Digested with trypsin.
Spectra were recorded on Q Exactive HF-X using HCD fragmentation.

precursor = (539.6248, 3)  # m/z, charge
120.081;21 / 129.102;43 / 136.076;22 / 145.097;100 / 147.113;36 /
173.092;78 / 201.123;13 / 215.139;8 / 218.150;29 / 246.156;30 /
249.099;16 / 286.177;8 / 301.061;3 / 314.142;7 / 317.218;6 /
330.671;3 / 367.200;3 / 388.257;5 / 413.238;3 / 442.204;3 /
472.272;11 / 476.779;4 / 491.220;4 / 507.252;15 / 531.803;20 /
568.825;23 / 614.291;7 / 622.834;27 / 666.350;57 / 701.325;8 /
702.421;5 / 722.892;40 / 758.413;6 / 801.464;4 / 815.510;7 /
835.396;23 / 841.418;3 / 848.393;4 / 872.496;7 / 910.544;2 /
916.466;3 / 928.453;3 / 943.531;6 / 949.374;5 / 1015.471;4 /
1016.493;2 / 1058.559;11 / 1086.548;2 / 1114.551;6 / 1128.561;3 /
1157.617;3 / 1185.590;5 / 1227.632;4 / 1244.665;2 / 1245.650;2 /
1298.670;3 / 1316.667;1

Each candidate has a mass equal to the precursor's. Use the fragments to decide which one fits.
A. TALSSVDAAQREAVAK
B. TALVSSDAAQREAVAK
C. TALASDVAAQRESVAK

Best fit: A

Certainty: 99%
Assigned peaks: [(147.113, "y1"), (218.150, "y2"), (317.218, "y3"), (388.257, "y4"), (801.464, "y7"), (872.496, "y8"), (943.531, "y9"), (472.272, "y9^2"), (1058.559, "y10"), (1244.665, "y12"), (622.834, "y12^2"), (666.350, "y13^2"), (722.892, "y14^2"), (758.413, "y15^2"), (173.092, "b2"), (286.177, "b3"), (129.102, "y1-H2O"), (201.123, "y2-NH3"), (1227.632, "y12-NH3"), (145.097, "a2")]